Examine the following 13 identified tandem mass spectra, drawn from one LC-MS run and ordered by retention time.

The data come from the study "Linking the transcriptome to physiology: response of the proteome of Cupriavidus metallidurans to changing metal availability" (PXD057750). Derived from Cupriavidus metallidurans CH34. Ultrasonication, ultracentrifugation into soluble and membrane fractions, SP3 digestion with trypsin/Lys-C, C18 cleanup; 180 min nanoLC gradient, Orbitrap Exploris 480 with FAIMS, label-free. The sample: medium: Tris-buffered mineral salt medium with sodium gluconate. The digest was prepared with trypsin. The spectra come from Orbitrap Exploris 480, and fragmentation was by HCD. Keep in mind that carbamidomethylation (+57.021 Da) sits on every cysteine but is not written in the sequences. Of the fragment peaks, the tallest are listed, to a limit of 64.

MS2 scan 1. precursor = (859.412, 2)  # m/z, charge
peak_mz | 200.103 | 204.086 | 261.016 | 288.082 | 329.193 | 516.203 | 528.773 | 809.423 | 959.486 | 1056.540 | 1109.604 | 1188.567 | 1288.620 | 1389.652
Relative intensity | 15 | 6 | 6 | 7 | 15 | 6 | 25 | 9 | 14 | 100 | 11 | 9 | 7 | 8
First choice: AQETTMPPSQAQTTAR
Reliability: highly likely
Alternatives: none in contention
Modifications: none
Intensity explained: 74%
Cleavages seen: 4 of 15
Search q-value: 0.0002
Species: Cupriavidus metallidurans
Ions assigned: 200.103 [b2], 329.193 [y3-H2O], 528.773 [y10 2+], 959.486 [y9], 1056.540 [y10], 1288.620 [y12]

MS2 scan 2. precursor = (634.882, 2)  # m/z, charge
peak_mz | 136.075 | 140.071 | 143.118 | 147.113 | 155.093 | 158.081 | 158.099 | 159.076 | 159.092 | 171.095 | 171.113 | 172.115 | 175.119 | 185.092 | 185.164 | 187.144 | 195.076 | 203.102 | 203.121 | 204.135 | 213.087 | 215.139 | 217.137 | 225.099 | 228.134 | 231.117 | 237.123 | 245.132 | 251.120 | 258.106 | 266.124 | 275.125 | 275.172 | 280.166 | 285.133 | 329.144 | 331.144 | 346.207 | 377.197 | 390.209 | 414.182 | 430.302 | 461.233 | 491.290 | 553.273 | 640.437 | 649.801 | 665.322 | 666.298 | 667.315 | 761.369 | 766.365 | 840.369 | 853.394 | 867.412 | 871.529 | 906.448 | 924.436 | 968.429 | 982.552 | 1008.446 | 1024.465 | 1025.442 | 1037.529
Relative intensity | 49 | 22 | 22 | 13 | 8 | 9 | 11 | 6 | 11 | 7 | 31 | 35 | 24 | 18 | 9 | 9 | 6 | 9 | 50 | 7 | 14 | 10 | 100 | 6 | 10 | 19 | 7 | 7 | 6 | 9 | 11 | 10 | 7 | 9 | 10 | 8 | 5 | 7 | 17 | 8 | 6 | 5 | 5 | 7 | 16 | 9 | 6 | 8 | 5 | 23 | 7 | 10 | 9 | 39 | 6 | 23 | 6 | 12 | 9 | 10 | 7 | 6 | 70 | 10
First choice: VAVQSGSPIVALK
Reliability: highly likely
Alternatives: none in contention
Modifications: none
Intensity explained: 13%
Cleavages seen: 5 of 12
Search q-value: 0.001
Species: Cupriavidus metallidurans
Ions assigned: 143.118 [a2], 147.113 [y1], 171.113 [b2], 430.302 [y4], 491.290 [y10-H2O 2+], 640.437 [y6], 871.529 [y9], 982.552 [y10-NH3]
Likely interfering peptide: MVIGTTGFDAAGK/2 at m/z 634.32, with 204.135 [y2], 231.117 [b2], 275.172 [y3], 346.207 [y4], 461.233 [y5], 665.322 [y7], 924.436 [y10], 1037.529 [y11]

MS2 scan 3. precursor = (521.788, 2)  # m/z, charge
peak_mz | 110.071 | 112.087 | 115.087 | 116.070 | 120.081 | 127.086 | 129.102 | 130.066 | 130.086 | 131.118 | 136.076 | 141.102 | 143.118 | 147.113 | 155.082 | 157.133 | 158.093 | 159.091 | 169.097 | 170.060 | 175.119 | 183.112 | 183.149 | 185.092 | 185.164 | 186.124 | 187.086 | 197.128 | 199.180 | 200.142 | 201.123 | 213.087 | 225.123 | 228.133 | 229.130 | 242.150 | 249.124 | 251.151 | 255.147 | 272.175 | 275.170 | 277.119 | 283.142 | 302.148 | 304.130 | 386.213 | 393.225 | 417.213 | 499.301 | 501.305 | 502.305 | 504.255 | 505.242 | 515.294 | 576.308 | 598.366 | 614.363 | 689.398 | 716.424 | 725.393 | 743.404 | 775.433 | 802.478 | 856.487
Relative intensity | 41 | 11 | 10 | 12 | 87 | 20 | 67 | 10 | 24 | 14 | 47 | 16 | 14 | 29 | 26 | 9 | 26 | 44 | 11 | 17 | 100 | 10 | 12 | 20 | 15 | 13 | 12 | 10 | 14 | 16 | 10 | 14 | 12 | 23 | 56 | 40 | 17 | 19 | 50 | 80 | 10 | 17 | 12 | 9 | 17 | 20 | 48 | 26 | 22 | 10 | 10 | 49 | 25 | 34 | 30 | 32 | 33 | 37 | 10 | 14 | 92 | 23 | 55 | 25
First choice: WIEVGVSPR
Reliability: almost certain
Alternatives: none in contention
Modifications: none
Intensity explained: 29%
Cleavages seen: 6 of 8
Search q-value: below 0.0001
Species: Cupriavidus metallidurans
Ions assigned: 112.087 [immonium R-NH3], 158.093 [y1-NH3], 159.091 [immonium W], 175.119 [y1], 255.147 [y2-NH3], 272.175 [y2], 515.294 [y5], 614.363 [y6], 725.393 [y7-H2O], 743.404 [y7], 856.487 [y8]

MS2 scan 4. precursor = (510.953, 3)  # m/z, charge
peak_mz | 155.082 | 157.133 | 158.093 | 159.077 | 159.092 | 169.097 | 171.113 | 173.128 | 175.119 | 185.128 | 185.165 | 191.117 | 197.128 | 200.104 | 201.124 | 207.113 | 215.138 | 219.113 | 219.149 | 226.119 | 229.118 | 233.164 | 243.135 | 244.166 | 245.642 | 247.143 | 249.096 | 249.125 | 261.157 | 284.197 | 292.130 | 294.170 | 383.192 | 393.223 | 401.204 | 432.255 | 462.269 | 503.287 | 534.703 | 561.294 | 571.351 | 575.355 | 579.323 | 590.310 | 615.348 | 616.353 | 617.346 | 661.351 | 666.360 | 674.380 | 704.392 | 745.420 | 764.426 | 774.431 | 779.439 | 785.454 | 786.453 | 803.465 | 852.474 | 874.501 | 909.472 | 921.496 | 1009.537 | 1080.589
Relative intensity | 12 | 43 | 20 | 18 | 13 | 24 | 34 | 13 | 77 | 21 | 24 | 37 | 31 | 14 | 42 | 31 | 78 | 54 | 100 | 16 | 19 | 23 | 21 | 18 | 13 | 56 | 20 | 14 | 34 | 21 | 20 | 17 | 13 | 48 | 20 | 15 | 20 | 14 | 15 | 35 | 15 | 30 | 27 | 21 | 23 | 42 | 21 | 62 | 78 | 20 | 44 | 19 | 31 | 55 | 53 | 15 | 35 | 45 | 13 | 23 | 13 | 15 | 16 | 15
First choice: HVGVPPAQAIESLGR
Reliability: highly likely
Alternatives: none in contention
Modifications: none
Intensity explained: 14%
Cleavages seen: 8 of 14
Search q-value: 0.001
Species: Cupriavidus metallidurans
Ions assigned: 158.093 [y1-NH3], 175.119 [y1], 245.642 [b5 2+], 294.170 [b6 2+], 393.223 [b4], 432.255 [y4], 561.294 [y5], 674.380 [y6], 745.420 [y7]

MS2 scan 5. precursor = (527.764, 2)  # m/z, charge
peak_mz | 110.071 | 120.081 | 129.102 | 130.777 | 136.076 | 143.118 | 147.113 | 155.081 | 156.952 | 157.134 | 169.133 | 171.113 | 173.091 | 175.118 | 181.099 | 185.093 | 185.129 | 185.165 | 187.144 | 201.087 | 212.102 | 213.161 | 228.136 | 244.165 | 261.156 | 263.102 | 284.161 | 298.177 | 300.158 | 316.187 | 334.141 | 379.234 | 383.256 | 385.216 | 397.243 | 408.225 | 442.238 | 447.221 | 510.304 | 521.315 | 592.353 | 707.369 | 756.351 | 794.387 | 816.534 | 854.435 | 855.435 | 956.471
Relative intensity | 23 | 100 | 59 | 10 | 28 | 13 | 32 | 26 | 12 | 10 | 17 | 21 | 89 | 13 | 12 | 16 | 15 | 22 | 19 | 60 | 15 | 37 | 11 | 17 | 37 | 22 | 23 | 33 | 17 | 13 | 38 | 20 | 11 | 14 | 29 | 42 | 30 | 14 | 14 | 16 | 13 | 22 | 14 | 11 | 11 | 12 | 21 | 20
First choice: AEFDALFNK
Reliability: almost certain
Alternatives: none in contention
Modifications: none
Intensity explained: 47%
Cleavages seen: 7 of 8
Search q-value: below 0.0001
Species: Cupriavidus metallidurans
Ions assigned: 120.081 [immonium F], 129.102 [y1-H2O], 147.113 [y1], 173.091 [a2], 201.087 [b2], 261.156 [y2], 300.158 [internal DAL], 334.141 [internal FDA], 408.225 [y3], 521.315 [y4], 592.353 [y5], 707.369 [y6], 794.387 [b7], 854.435 [y7]

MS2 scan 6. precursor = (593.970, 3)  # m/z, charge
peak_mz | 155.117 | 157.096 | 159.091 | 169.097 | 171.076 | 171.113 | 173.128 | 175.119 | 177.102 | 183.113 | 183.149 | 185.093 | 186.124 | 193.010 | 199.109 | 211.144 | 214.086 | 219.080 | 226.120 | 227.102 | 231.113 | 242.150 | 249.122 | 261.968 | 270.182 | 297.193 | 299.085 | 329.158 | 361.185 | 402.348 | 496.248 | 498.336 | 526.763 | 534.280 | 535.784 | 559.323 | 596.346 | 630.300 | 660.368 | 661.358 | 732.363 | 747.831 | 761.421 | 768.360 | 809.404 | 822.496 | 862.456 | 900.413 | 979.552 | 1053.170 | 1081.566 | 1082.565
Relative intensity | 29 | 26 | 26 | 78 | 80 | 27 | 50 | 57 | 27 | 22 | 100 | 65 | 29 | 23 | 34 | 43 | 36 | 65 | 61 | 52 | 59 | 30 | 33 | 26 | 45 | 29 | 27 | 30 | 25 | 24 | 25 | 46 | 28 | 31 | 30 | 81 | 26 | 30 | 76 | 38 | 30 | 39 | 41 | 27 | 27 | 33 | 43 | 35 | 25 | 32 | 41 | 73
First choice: IGVMFGSPETTTGGNALK
Reliability: highly likely
Alternatives: none in contention
Modifications: none
Intensity explained: 19%
Cleavages seen: 7 of 17
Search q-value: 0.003
Species: Cupriavidus metallidurans
Ions assigned: 171.113 [b2], 270.182 [b3], 496.248 [y10 2+], 535.784 [y11-H2O 2+], 559.323 [y6], 660.368 [y7], 761.421 [y8], 862.456 [y9], 900.413 [b9-H2O]

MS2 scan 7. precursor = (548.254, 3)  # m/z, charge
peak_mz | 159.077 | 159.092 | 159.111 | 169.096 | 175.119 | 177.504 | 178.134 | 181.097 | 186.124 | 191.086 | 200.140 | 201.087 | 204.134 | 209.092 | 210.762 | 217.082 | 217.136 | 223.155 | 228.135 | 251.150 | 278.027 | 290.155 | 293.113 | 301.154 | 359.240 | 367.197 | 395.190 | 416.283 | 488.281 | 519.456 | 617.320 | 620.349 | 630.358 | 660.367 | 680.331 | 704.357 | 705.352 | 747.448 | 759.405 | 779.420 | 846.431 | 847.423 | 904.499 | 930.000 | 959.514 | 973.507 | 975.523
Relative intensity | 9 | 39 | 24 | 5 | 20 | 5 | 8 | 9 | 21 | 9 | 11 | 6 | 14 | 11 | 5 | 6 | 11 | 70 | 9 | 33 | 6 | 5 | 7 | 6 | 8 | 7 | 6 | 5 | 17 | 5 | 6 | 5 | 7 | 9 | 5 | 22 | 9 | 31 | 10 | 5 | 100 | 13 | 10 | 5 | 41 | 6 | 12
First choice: MLYEMDGVSEELAR
Reliability: highly likely
Alternatives: none in contention
Modifications: none
Intensity explained: 12%
Cleavages seen: 5 of 13
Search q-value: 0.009
Species: Cupriavidus metallidurans
Ions assigned: 175.119 [y1], 217.136 [a2], 359.240 [y3], 488.281 [y4], 617.320 [y5], 704.357 [y6]

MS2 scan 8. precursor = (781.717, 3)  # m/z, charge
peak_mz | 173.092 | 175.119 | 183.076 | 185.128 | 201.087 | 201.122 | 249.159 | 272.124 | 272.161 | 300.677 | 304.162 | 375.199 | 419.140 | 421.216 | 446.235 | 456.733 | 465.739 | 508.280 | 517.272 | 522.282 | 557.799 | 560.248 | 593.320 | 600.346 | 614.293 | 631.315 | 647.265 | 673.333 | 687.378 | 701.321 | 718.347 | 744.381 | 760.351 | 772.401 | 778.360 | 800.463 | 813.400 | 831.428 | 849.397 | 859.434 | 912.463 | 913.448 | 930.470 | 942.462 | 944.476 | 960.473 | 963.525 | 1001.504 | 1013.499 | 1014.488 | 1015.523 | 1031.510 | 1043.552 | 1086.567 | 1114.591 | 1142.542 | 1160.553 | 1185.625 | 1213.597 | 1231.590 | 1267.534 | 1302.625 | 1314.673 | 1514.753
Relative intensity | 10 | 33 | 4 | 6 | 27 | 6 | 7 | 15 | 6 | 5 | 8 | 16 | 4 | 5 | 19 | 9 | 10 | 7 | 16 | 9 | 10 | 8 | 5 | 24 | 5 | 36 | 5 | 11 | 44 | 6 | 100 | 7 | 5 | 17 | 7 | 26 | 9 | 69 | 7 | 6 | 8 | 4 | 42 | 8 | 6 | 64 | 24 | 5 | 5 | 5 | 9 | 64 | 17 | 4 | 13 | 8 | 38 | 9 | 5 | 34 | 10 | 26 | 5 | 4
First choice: SPETSYLASTDDIYISPSQIR
Reliability: highly likely
Alternatives: none in contention
Modifications: none
Intensity explained: 28%
Cleavages seen: 8 of 20
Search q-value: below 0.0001
Species: Cupriavidus metallidurans
Ions assigned: 175.119 [y1], 272.124 [internal SPS], 272.161 [internal LAS], 300.677 [y5 2+], 419.140 [internal STDD], 600.346 [y5], 647.265 [b6-H2O], 687.378 [y6], 760.351 [b7-H2O], 778.360 [b7], 800.463 [y7], 831.428 [y15-NH3 2+], 849.397 [b8], 912.463 [y16-H2O 2+], 963.525 [y8], 1267.534 [b12]
Likely interfering peptide: MNKGELVSAIAAEAELSNAAAER/3 at m/z 782.40, with 304.162 [y2], 375.199 [y3], 446.235 [y4], 517.272 [y5], 560.248 [b5], 631.315 [y6], 673.333 [b6], 718.347 [y7], 772.401 [b7], 859.434 [b8], 930.470 [b9], 960.473 [y9], 1031.510 [y10], 1043.552 [b10], 1114.591 [b11], 1160.553 [y11], 1185.625 [b12], 1231.590 [y12], 1302.625 [y13], 1314.673 [b13], 1514.753 [b15]

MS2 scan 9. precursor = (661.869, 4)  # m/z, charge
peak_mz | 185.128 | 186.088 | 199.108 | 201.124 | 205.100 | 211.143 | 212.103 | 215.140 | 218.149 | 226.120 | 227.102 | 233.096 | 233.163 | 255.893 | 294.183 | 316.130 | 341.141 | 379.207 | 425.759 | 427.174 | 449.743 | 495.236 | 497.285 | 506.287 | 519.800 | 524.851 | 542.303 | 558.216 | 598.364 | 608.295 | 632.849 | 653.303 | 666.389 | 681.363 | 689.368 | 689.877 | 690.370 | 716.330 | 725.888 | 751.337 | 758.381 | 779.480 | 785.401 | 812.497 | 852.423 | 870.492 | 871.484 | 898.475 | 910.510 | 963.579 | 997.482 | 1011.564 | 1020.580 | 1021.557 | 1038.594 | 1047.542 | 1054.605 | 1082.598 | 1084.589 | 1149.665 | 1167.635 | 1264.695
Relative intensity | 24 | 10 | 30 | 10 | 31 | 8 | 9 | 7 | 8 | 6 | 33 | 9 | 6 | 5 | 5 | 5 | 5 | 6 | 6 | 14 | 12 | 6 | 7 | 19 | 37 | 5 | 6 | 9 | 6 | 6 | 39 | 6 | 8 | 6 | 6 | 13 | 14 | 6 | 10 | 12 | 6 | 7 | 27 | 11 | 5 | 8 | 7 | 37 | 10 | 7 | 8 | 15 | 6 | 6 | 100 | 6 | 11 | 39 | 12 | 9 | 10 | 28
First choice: TMADRPIILALANPEPEIRPEVAK
Reliability: highly likely
Alternatives: none in contention
Modifications: none
Intensity explained: 70%
Cleavages seen: 11 of 23
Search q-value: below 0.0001
Species: Cupriavidus metallidurans
Ions assigned: 185.128 [internal LA], 186.088 [internal AN], 199.108 [internal PE-CO], 201.124 [y2-NH3], 205.100 [a2], 211.143 [internal PI], 212.103 [internal NP], 218.149 [y2], 227.102 [internal PE], 233.096 [b2], 449.743 [b8 2+], 497.285 [b9-H2O 2+], 506.287 [b9 2+], 519.800 [y9 2+], 632.849 [y11 2+], 681.363 [y12-NH3 2+], 689.877 [y12 2+], 785.401 [b7], 812.497 [y7], 898.475 [b8], 1011.564 [b9], 1020.580 [y9-H2O], 1021.557 [y9-NH3], 1038.594 [y9], 1054.605 [a10], 1082.598 [b10], 1167.635 [y10], 1264.695 [y11]

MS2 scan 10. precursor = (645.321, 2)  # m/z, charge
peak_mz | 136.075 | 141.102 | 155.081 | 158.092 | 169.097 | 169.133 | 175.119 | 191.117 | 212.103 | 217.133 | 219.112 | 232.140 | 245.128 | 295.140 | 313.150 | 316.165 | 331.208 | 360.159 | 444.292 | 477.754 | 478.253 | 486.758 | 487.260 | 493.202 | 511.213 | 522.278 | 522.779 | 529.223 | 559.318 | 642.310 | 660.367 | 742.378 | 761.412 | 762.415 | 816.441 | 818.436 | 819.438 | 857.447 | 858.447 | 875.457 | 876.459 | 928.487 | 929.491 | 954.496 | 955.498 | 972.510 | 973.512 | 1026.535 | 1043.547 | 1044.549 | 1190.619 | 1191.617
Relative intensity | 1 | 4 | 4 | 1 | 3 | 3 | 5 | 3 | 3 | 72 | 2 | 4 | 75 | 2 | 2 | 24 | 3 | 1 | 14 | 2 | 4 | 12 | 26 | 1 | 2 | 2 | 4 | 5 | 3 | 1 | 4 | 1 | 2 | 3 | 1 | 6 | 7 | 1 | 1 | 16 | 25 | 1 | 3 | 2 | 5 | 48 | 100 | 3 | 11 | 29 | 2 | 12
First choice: AFYIMEFVGGR
Reliability: highly likely
Alternatives: none in contention
Modifications: none
Intensity explained: 3%
Cleavages seen: 3 of 10
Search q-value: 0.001
Species: Cupriavidus metallidurans
Ions assigned: 136.075 [immonium Y], 158.092 [y1-NH3], 175.119 [y1], 191.117 [a2], 219.112 [b2], 232.140 [y2]

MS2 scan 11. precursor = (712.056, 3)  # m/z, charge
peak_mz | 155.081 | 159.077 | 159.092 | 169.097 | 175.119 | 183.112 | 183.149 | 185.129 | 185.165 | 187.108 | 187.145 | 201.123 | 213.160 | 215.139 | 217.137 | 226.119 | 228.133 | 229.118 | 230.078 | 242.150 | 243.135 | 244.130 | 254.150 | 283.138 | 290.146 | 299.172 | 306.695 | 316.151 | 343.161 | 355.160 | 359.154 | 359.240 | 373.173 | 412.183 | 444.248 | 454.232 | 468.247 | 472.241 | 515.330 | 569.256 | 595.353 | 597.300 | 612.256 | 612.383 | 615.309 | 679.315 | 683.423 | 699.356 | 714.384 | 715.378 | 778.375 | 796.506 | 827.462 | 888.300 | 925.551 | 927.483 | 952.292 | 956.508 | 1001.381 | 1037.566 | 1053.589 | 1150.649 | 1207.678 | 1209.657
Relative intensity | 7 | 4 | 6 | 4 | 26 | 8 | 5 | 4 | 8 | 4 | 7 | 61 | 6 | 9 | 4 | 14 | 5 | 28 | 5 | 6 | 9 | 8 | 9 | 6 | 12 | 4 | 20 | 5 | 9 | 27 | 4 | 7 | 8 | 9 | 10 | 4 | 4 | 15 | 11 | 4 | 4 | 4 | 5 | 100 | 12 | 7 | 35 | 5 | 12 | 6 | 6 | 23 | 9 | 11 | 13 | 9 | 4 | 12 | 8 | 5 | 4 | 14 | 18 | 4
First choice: DLSGVIDNIGPQELAPGVLAR
Reliability: almost certain
Alternatives: none in contention
Modifications: none
Intensity explained: 76%
Cleavages seen: 14 of 20
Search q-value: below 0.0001
Species: Cupriavidus metallidurans
Ions assigned: 155.081 [internal GP], 169.097 [internal AP], 175.119 [y1], 185.129 [internal LA], 185.165 [internal VI-CO], 201.123 [a2], 213.160 [internal VI], 215.139 [internal EL-CO], 226.119 [internal PQ], 228.133 [internal NI], 229.118 [b2], 230.078 [internal DN], 243.135 [internal EL], 244.130 [internal SGV], 254.150 [internal PGV], 283.138 [internal GPQ], 306.695 [y6 2+], 316.151 [b3], 343.161 [internal IDN], 355.160 [b4-H2O], 359.240 [y3], 373.173 [b4], 412.183 [internal GPQE], 444.248 [a5], 454.232 [b5-H2O], 468.247 [internal PQEL], 472.241 [b5], 515.330 [y5], 595.353 [y6-NH3], 612.383 [y6], 683.423 [y7], 796.506 [y8], 925.551 [y9], 927.483 [b9], 1053.589 [y10], 1150.649 [y11], 1207.678 [y12]

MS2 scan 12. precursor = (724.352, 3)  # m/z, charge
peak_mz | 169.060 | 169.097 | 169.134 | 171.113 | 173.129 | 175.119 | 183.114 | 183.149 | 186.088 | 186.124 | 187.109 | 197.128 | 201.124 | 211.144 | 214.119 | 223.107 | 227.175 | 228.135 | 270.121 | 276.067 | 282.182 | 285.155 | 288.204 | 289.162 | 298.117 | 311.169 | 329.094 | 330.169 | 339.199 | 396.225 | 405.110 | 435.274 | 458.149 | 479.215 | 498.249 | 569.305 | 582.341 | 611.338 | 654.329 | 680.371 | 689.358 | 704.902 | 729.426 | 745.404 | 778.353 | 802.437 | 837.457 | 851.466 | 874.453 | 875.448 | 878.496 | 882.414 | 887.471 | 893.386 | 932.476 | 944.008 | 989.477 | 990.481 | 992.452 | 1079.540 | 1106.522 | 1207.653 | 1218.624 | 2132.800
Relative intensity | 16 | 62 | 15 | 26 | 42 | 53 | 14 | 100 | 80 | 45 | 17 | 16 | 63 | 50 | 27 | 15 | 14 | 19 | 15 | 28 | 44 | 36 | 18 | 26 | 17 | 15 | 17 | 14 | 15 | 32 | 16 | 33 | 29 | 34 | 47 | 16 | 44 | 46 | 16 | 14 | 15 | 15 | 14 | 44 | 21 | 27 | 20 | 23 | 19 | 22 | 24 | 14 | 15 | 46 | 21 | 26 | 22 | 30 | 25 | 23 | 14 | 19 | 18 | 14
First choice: YEGYGLAGAAIIVDCLTDNR
Reliability: highly likely
Alternatives: none in contention
Modifications: only the fixed ones
Intensity explained: 11%
Cleavages seen: 7 of 19
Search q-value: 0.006
Species: Cupriavidus metallidurans
Ions assigned: 175.119 [y1], 289.162 [y2], 778.353 [y6], 882.414 [b9], 893.386 [y7], 992.452 [y8], 1218.624 [y10]

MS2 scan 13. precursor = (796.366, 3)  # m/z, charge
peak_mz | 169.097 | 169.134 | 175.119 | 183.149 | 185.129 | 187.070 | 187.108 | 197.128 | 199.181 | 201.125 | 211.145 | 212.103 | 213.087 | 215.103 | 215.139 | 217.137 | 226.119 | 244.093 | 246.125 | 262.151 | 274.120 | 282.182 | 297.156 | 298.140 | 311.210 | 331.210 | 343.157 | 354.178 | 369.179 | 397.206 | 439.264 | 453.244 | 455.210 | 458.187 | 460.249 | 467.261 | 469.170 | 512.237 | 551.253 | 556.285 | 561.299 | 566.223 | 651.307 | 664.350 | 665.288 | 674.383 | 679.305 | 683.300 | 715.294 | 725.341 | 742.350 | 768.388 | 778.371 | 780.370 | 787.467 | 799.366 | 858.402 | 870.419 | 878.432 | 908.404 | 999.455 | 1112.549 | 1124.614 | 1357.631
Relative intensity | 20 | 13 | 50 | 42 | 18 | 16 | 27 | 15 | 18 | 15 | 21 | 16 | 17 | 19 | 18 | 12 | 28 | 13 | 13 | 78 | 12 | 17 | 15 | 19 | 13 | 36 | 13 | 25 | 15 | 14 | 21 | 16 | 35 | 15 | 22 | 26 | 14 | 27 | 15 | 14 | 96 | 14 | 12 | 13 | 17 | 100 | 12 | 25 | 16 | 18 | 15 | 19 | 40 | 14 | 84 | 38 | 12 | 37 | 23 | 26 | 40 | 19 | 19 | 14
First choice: DAFGSNPVLENMLEAGGEYAFR
Reliability: highly likely
Alternatives: none in contention
Modifications: none
Intensity explained: 16%
Cleavages seen: 9 of 21
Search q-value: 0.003
Species: Cupriavidus metallidurans
Ions assigned: 175.119 [y1], 187.070 [b2], 556.285 [y4], 679.305 [y12 2+], 742.350 [y6], 799.366 [y7], 870.419 [y8], 999.455 [y9], 1112.549 [y10], 1357.631 [y12]
Likely interfering peptide: AGVPLEDMEFWQFHPTGVAGAGVLITEGVR/4 at m/z 796.65, with 331.210 [y3], 460.249 [y4], 561.299 [y5], 674.383 [y6], 787.467 [y7]